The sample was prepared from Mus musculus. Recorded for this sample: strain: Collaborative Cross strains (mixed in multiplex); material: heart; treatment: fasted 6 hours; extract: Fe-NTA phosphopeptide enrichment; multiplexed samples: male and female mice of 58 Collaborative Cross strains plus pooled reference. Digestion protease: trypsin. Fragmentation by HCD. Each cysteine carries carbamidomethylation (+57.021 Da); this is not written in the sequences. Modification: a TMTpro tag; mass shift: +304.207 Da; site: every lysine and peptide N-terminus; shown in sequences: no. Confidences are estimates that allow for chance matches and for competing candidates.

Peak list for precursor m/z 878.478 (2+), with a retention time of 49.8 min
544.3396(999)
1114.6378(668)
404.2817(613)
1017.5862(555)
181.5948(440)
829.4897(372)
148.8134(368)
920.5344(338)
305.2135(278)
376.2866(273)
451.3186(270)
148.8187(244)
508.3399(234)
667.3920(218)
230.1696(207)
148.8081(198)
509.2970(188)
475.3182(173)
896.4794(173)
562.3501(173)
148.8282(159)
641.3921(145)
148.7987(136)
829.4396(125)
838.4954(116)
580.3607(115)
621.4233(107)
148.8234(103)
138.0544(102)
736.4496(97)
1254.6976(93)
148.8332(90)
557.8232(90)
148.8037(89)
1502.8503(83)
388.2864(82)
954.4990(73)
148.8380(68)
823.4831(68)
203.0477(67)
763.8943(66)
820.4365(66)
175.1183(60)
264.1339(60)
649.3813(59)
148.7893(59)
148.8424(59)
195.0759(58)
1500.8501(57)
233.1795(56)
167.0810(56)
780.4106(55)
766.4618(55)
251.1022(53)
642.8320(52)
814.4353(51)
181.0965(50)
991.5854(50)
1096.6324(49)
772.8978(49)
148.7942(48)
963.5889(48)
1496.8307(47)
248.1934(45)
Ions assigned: y1 at 451.3186 | y2 at 580.3607 | y3 at 667.3920 | y4 at 766.4618 | y5 at 823.4831 | y6 at 920.5344 | y7 at 1017.5862 | y7++ at 509.2970 | y8 at 1114.6378 | y8++ at 557.8232 | b1 at 404.2817 | b2 at 475.3182 | y2-H2O at 562.3501 | y3-H2O at 649.3813 | y8-H2O at 1096.6324 | y10-H3PO4 at 1254.6976 | b3-H3PO4 at 544.3396 | b4-H3PO4 at 641.3921 | b8-H3PO4 at 991.5854 | a1 at 376.2866 | precursor-H3PO4++ at 829.4897 | cleaved tag at 305.2135
Proposed peptides:
1. VAS(ph)PPPGVSEK (0.99)
Modified residues: phosphorylation on S3 | Chemical formula: C63[13C]14H129N14[15N]4O25P | Calculated monoisotopic mass: 1754.9465 Da | Bonds covered: 10 of 10 | Source protein: Striated muscle-specific serine/threonine-protein kinase (Speg, Q62407) | Location: 2286-2296 | Taxon: Mus musculus | Precursor neutral mass: 1754.941 Da